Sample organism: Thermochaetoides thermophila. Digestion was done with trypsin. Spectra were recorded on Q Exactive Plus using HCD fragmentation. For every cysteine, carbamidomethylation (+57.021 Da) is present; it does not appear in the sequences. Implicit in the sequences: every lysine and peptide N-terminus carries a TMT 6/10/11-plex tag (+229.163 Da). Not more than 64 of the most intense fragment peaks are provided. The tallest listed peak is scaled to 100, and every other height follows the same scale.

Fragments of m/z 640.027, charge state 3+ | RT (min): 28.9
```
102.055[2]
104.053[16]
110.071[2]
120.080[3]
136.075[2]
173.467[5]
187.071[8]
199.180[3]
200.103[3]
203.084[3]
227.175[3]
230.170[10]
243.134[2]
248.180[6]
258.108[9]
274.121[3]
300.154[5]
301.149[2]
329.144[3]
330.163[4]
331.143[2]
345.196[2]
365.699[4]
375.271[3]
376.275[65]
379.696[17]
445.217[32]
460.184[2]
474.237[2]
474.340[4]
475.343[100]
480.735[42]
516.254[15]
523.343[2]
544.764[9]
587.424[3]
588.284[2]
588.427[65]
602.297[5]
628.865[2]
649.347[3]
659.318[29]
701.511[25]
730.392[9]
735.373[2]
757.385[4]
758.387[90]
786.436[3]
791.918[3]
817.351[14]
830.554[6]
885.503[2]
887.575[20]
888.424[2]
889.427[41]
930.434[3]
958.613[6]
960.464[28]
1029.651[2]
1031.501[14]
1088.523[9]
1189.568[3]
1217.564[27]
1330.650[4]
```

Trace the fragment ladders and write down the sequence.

At charge 3+, a precursor m/z of 640.027 gives a neutral mass of 1917.059 Da.

y ladder (C-terminus first), start = water + proton (19.018):
y1 376.275: +357.257 = K(+229.16)
y2 475.343: +99.068 = V
y3 588.427: +113.084 = L/I
y4 701.511: +113.084 = L/I
y5 830.554: +129.043 = E
y6 887.575: +57.021 = G
y7 958.613: +71.038 = A
y8 1029.651: +71.038 = A
Last y ion to MH+: 888.42 = an open gap

Starting from a proton (1.007), the b series reads from the N-terminus:
b1 345.196: +344.189 = D with the terminal +229.16
b2 474.237: +129.041 = E
b3 602.297: +128.060 = Q
b4 659.318: +57.021 = G
b5 758.387: +99.069 = V
b6 889.427: +131.040 = M
b7 960.464: +71.037 = A
b8 1031.501: +71.037 = A
b9 1088.523: +57.022 = G
b10 1217.564: +129.041 = E
b11 1330.650: +113.086 = L/I
Beyond the last b ion, up to the whole peptide (MH+, less water): 569.41 = an open gap

Match = DEQGVMAAGELLVK, mass (calc.) = 1917.065 Da. Telling L from I takes more than these masses.

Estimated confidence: near certain, 99%
Labelled peaks: 102.055 is E immonium, 104.053 is M immonium, 187.071 is int. GE, 199.180 is int. LL-CO, 200.103 is int. AAG, 203.084 is int. MA, 227.175 is int. LL, 230.170 is tag ion, 243.134 is int. EL, 258.108 is int. EQ, 274.121 is int. MAA, 300.154 is int. GEL, 329.144 is int. AAGE, 331.143 is int. MAAG, 345.196 is b1, 376.275 is y1, 474.237 is b2, 475.343 is y2, 588.427 is y3, 602.297 is b3, 659.318 is b4, 701.511 is y4, 730.392 is a5, 758.387 is b5, 830.554 is y5, 887.575 is y6, 889.427 is b6, 958.613 is y7, 960.464 is b7, 1029.651 is y8, 1031.501 is b8, 1088.523 is b9, 1189.568 is a10, 1217.564 is b10, 1330.650 is b11